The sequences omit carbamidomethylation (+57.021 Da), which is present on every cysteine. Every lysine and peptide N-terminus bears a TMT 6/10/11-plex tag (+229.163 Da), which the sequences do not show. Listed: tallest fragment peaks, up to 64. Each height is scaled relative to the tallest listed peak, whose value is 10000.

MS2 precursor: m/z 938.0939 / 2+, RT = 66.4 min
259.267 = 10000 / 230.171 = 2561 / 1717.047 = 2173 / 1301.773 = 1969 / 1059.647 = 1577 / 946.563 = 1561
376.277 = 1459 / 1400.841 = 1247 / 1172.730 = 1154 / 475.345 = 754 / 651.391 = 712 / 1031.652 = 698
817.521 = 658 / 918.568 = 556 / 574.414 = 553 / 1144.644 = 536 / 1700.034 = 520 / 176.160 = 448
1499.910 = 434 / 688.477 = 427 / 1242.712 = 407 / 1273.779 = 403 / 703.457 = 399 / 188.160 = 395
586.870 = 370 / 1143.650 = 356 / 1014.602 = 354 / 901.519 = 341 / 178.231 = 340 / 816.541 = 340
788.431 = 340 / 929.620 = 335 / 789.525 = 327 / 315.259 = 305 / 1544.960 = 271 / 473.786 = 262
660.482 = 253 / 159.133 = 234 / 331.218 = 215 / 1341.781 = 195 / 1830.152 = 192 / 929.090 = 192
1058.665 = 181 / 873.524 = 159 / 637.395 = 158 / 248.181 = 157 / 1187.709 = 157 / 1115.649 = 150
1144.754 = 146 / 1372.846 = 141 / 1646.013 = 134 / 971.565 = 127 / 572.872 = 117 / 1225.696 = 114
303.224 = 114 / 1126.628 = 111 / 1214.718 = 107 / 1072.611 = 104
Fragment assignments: 230.171 intact tag, 303.224 a1+, 331.218 b1+, 376.277 y1+, 475.345 y2+, 574.414 y3+, 586.870 b6++, 651.391 b7++, 660.482 a2+, 688.477 b2+, 703.457 y4+, 789.525 a3+, 816.541 y5+, 817.521 b3+, 918.568 a4+, 929.090 parent-H2O++, 929.620 y6+, 946.563 b4+, 1031.652 a5+, 1058.665 y7+, 1059.647 b5+, 1172.730 b6+, 1187.709 y8+, 1273.779 a7+, 1301.773 b7+, 1372.846 a8+, 1400.841 b8+, 1499.910 b9+, 1544.960 y9+
Candidate: TKEELLEVVK
ID confidence: confident
Next best: none
Modifications: only the fixed ones
Theoretical neutral mass: 1874.1697 Da
Explained intensity: 51%
Bond coverage: 9 of 9
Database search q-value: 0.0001
Protein: Alanine racemase 2 (alr2, P94494)
Protein positions: 144-153
Observed mass: 1874.173 Da
Order taken from the database: none

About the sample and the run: Source species: Bacillus subtilis PY79. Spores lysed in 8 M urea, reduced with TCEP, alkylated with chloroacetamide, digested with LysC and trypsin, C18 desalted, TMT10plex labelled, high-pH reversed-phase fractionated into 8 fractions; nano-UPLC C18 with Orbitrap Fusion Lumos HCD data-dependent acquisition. Conditions of this sample: strain: PY79; material: mature spores; extract: high pH reversed-phase peptide fraction; fraction: 5. For digestion, trypsin was used.